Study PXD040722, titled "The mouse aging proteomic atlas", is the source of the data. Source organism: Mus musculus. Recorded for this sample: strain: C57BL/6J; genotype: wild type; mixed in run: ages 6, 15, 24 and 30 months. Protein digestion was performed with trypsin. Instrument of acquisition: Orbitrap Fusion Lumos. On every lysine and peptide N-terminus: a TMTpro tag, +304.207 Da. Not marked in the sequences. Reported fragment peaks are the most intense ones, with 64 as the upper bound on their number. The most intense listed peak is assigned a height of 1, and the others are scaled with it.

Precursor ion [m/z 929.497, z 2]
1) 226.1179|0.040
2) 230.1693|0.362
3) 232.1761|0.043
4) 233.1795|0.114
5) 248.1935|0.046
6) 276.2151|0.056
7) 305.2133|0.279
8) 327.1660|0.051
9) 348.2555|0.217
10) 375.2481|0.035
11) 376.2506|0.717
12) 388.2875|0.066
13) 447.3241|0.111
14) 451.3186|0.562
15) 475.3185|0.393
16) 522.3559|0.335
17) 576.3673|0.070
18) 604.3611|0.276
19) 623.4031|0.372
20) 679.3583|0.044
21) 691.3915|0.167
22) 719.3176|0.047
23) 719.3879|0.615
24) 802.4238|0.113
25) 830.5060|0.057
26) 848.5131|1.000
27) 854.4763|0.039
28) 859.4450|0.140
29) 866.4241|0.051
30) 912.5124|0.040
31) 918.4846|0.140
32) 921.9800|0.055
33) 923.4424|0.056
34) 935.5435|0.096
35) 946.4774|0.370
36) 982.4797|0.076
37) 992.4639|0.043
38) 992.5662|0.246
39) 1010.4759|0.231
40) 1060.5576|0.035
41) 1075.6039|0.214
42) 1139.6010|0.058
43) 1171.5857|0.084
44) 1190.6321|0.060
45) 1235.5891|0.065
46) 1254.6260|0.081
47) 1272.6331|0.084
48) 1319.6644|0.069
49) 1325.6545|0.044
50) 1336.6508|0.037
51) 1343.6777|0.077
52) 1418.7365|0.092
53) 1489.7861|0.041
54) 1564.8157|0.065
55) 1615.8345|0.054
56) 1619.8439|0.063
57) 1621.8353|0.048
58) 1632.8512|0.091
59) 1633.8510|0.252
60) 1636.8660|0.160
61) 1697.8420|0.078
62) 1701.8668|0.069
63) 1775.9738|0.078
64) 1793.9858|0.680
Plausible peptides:
1. AVEDM(ox)GSPQTAK (99%)
Formula: C66[13C]14H134N16[15N]4O27S
Bonds covered: 10 of 11
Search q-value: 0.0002
From protein: Clustered mitochondria protein homolog (Cluh, Q5SW19)
Residues: 1294-1305
Order not fixed by the main ion series: P8-Q9
Assigned peaks: internal-PQ 226.1179, tag ion 305.2133, internal-PQT 327.1660, a1 348.2555, b1 376.2506, a2 447.3241, y1 451.3186, b2 475.3185, y2 522.3559, a3 576.3673, b3 604.3611, y3 623.4031, a4 691.3915, b4 719.3879, b5-CH4SO 802.4238, y5-H2O 830.5060, y5 848.5131, b6-CH4SO 859.4450, b5 866.4241, b6 923.4424, y6 935.5435, b7-CH4SO 946.4774, a7 982.4797, b7-H2O 992.4639, y7 992.5662, b7 1010.4759, y8-CH4SO 1075.6039, y8 1139.6010, b9-CH4SO 1171.5857, y9-CH4SO 1190.6321, b9 1235.5891, y9 1254.6260, b10-CH4SO 1272.6331, y10-CH4SO 1319.6644, b11-CH4SO 1343.6777, y11-CH4SO 1418.7365